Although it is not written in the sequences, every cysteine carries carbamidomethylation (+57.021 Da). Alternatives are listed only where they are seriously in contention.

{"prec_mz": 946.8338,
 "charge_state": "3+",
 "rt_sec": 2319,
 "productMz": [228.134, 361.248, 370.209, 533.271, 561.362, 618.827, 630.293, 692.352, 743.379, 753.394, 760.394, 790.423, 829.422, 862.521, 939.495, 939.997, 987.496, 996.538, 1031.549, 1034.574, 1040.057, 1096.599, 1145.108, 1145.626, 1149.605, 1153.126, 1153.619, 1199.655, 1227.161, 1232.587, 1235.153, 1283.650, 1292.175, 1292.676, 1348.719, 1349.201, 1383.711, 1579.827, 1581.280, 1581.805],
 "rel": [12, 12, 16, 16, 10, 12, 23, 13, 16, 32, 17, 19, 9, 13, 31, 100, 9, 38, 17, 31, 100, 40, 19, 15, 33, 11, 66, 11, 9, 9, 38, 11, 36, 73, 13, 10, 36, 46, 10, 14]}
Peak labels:
m/z 361.248: y3 +TLK
m/z 561.362: y5 +TV
m/z 862.521: y8 +TTV
m/z 1034.574: y10 +GD
m/z 1149.605: y11 +N(deam)
m/z 618.827: y12^2 +S
m/z 1383.711: y13 +F
m/z 692.352: y13^2
m/z 1579.827: y15 +PV
m/z 790.423: y15^2
m/z 939.997: y18^2 +GNK
m/z 996.538: y19^2 +I
m/z 1040.057: y20^2 +S
m/z 1096.599: y21^2 +L
m/z 1153.619: y22^2 +N
m/z 1235.153: y23^2 +Y
m/z 1292.175: y24^2 +N
m/z 1348.719: y25^2 +I
m/z 370.209: b4
m/z 533.271: b5 +Y
m/z 760.394: b7 +NL
m/z 1031.549: y20-NH3^2
m/z 1145.108: y22-NH3^2
m/z 1283.650: y24-NH3^2
m/z 630.293: b6-NH3
m/z 743.379: b7-NH3
m/z 829.422: b8-H2O
m/z 228.134: int IN
m/z 1292.676: y24^2 M+1
Rank 1: AAINYNLSIGNKPVFSN(deam)GDTTVTVTLK (0.99)
Molecular formula: C126H204N32O42 | Error: -0.5 ppm | Explained intensity: 85% | Backbone bonds with an ion: 16 of 26 | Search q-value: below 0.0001 | Source protein: Bacterial extracellular solute-binding protein (FEAC_09250, A0A0D8FVB3) | Taxon: Ferrimicrobium acidiphilum

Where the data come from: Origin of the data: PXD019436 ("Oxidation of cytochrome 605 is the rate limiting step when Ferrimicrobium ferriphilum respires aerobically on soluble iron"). Source organism: Ferrimicrobium acidiphilum DSM 19497. Conditions of this sample: strain: DSM 19497; material: cells. The enzyme used for digestion was trypsin. Data were collected with HCD fragmentation on Orbitrap Fusion.